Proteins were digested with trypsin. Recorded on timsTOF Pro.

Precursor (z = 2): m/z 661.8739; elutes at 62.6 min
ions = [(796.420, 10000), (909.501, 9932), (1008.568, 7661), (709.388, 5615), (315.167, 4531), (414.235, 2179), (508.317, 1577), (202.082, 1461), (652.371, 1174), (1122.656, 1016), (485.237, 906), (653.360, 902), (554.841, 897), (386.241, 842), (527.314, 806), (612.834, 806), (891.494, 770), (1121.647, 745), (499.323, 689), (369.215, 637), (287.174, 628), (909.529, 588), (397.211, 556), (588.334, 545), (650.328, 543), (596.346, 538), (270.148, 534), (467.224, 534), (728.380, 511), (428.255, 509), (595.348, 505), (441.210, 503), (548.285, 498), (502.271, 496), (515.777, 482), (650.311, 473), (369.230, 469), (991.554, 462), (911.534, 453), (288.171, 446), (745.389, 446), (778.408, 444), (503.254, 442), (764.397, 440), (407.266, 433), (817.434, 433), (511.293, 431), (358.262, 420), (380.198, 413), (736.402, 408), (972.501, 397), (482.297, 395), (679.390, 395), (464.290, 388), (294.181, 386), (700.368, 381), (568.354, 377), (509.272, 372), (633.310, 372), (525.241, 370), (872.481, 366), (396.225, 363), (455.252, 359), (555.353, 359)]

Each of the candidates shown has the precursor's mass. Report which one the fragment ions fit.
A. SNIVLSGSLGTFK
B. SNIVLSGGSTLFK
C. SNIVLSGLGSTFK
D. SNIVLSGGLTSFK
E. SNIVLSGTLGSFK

SNIVLSGGSTLFK, labeled B. The matched b and y ions number 12 for A, 16 for B, 12 for C, 14 for D and 12 for E.

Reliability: 99%
Peak assignments: b2 202.08, a3 287.17, y2 294.18, b3 315.17, a4 386.24, b4-H2O 396.23, b4-NH3 397.21, y3 407.27, b4 414.24, y9++ 455.25, a5 499.32, y4 508.32, b5 527.31, y5 595.35, b6-H2O 596.35, y6 652.37, parent-NH3++ 653.36, y7 709.39, b8 728.38, y8-H2O 778.41, y8 796.42, y9-H2O 891.49, y9 909.50, y10-NH3 991.55, y10 1008.57, y11 1121.65, y11 isotope 1122.66